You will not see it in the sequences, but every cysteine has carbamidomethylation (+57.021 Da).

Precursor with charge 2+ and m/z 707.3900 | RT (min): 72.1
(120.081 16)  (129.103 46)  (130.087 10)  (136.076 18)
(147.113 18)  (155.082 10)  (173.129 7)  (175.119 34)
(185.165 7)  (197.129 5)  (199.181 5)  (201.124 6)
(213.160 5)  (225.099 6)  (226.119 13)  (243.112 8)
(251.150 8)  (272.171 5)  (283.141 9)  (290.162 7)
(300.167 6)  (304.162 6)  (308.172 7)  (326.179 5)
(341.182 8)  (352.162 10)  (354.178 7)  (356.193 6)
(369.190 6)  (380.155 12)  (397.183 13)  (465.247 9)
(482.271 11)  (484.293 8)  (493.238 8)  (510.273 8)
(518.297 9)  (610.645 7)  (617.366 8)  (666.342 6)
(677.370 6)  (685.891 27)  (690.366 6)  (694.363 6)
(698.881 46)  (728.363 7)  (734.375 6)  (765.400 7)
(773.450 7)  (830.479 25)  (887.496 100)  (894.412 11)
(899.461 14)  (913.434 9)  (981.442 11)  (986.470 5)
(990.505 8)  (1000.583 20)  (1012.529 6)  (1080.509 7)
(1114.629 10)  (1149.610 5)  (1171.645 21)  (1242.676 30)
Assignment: (carb)-KAGNLGGGVVTIER
Estimated confidence: confident, 99%
Modifications: carbamylation on the N-terminus | Theoretical neutral mass: 1412.7736 Da | Bonds covered: 11 of 13 | From protein: Large ribosomal subunit protein eL22 (RPL22, P35268) | Position in protein: 52-65 | Species: Homo sapiens | Order not fixed by the main ion series: G8-V9, T11-I12
Labelled peaks:
(120.081 16)[none]  (129.103 46)[none]  (130.087 10)[none]  (136.076 18)[none]
(147.113 18)[none]  (155.082 10)[none]  (173.129 7)[internal VT-CO]  (175.119 34)[y1]
(185.165 7)[none]  (197.129 5)[none]  (199.181 5)[none]  (201.124 6)[internal VT]
(213.160 5)[none]  (225.099 6)[none]  (226.119 13)[b2-NH3]  (243.112 8)[internal AGN]
(251.150 8)[none]  (272.171 5)[a3]  (283.141 9)[b3-NH3]  (290.162 7)[none]
(300.167 6)[b3]  (304.162 6)[y2]  (308.172 7)[none]  (326.179 5)[none]
(341.182 8)[none]  (352.162 10)[none]  (354.178 7)[none]  (356.193 6)[internal AGNL]
(369.190 6)[none]  (380.155 12)[none]  (397.183 13)[b4-NH3]  (465.247 9)[none]
(482.271 11)[none]  (484.293 8)[none]  (493.238 8)[none]  (510.273 8)[b5-NH3]
(518.297 9)[y4]  (610.645 7)[none]  (617.366 8)[y5]  (666.342 6)[none]
(677.370 6)[none]  (685.891 27)[none]  (690.366 6)[none]  (694.363 6)[none]
(698.881 46)[precursor-NH3^2+]  (728.363 7)[none]  (734.375 6)[none]  (765.400 7)[none]
(773.450 7)[y7]  (830.479 25)[y8]  (887.496 100)[y9]  (894.412 11)[none]
(899.461 14)[none]  (913.434 9)[none]  (981.442 11)[none]  (986.470 5)[none]
(990.505 8)[none]  (1000.583 20)[y10]  (1012.529 6)[none]  (1080.509 7)[none]
(1114.629 10)[y11]  (1149.610 5)[none]  (1171.645 21)[y12]  (1242.676 30)[y13]

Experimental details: Material from Homo sapiens was analysed. Experimental condition: run type: fraction series; strain: HEK293; material: cells; dose: 250 µg peptide; fraction: 06. Fragmentation = HCD.